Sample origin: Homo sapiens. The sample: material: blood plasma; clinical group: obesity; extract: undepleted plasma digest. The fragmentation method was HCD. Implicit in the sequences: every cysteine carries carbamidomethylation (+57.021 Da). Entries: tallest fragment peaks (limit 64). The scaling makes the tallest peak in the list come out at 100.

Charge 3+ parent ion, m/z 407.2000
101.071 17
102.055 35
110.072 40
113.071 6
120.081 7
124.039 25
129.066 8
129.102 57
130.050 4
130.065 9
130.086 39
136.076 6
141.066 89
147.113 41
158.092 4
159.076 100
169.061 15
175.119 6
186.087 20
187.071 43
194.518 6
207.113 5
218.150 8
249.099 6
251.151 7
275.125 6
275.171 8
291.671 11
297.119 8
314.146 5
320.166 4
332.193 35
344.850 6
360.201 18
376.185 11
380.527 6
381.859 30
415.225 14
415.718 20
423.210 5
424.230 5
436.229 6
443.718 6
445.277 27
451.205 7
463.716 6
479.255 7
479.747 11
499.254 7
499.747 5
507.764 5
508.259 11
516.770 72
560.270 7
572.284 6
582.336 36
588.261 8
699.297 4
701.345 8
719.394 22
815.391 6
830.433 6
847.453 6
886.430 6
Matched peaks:
147.113 y1
218.150 y2
275.171 y3
332.193 y4
445.277 y5
582.336 y6
291.671 y6^2
719.394 y7
360.201 y7^2
847.453 y8
424.230 y8^2
516.770 y10^2
344.850 y10^3
187.071 b2
129.102 y1-18
130.086 y1-17
830.433 y8-17
415.718 y8-17^2
479.747 y9-17^2
508.259 y10-17^2
572.284 y11-18^2
169.061 b2-18
463.716 b9-18^2
159.076 a2
129.066 internal GA
158.092 internal GQ-28
186.087 internal GQ
251.151 internal HL
275.125 internal HH
314.146 internal GQQ
451.205 internal GQQH
101.071 Imm-Q
102.055 Imm-E
110.072 Imm-H
Leading candidate: GEGQQHHLGGAK selected as M+1, more likely than not, 75%; alternatively GEGQ[Deamidated]QHHLGGAK, less likely, 10%
A deamidated peptide is hard to tell from a heavier isotope of the unmodified one.
Taxon: Homo sapiens; Neutral mass: 1218.578 Da (M+1 peak)